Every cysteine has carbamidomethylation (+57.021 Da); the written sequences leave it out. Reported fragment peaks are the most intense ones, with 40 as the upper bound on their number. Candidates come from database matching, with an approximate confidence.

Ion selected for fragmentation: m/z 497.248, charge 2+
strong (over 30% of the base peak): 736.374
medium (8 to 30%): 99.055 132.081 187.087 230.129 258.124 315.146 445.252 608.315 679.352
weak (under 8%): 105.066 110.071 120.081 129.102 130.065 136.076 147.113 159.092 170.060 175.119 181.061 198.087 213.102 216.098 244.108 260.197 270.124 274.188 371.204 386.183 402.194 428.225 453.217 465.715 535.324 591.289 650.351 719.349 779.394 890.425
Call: AWGAYGNVR
Conf.: 99%
Calculated mass: 992.4828 Da
Precursor neutral mass: 992.481 Da
Residues the ladder does not order: A1-W2, G6-N7
Annotated peaks: 136.076 = imm(Y), 159.092 = imm(W), 175.119 = y1, 230.129 = a2, 244.108 = WG internal, 258.124 = b2, 274.188 = y2, 315.146 = b3, 371.204 = y3-NH3, 386.183 = b4, 428.225 = y4-NH3, 445.252 = y4, 453.217 = y8-NH3++, 591.289 = y5-NH3, 608.315 = y5, 679.352 = y6, 719.349 = y7-NH3, 736.374 = y7

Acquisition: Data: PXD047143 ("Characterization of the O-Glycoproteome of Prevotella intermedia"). Organism(s): Prevotella intermedia ATCC 25611 = DSM 20706. Recorded for this sample: strain: ATCC 25611. The protease here was trypsin. Mass spectrometer used: Orbitrap Fusion Lumos.